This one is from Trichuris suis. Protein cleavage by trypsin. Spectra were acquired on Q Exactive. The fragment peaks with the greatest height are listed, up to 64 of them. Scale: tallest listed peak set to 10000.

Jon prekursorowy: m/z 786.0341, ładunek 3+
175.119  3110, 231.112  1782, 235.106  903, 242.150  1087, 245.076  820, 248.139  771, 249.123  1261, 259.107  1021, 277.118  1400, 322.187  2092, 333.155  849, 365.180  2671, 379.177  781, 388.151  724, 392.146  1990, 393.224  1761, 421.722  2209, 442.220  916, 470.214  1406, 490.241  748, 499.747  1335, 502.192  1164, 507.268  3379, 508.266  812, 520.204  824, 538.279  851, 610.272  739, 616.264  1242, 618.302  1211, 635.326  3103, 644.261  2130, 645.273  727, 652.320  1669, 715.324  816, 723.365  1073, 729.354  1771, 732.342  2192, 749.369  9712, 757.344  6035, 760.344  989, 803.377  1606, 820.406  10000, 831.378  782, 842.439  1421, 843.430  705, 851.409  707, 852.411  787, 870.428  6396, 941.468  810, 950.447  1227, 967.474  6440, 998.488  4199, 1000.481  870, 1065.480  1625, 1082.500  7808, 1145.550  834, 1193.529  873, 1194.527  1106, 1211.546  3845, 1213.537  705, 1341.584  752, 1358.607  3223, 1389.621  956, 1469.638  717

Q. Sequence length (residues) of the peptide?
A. It has 19 residues.

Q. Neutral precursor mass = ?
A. 2355.080 Da = 3 × (m/z − 1.00728).

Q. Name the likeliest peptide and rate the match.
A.
1. FGQHC(pam)LIQFEDFANQNAFR (0.90)

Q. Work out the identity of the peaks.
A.
175.119: y1 +R
322.187: y2 +F
393.224: y3 +A
507.268: y4 +N
635.326: y5 +Q
749.369: y6 +N
820.406: y7 +A
967.474: y8 +F
1082.500: y9 +D
1211.546: y10 +E
1358.607: y11 +F
333.155: b3 +FGQ
470.214: b4 +H
644.261: b5 +C(pam)
757.344: b6 +L
379.177: b6 2+
870.428: b7 +I
998.488: b8 +Q
499.747: b8 2+
1145.550: b9 +F
1389.621: b11 +ED
490.241: y4-NH3
618.302: y5-NH3
732.342: y6-NH3
803.377: y7-NH3
950.447: y8-NH3
1065.480: y9-NH3
1193.529: y10-H2O
1194.527: y10-NH3
1341.584: y11-NH3
1469.638: y12-NH3
852.411: b7-H2O
760.344: b12-NH3 2+
442.220: a4
616.264: a5
729.354: a6
842.439: a7
242.150: IQ internal
245.076: ED internal
249.123: FE-CO internal
259.107: FE-H2O internal
277.118: FE internal
392.146: FED internal
520.204: QFED internal
538.279: HC(pam)LI internal

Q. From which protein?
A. Malic enzyme (M514_03287, A0A085NL52), residues 265 to 283 (other genes whose proteins hold it: 1).

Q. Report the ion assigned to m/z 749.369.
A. The peak at m/z 749.369 is y6: the last 6 residues (NQNAFR), charge 1+.

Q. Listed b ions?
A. b3, b4, b5, b6, b7, b8, b9 and b11.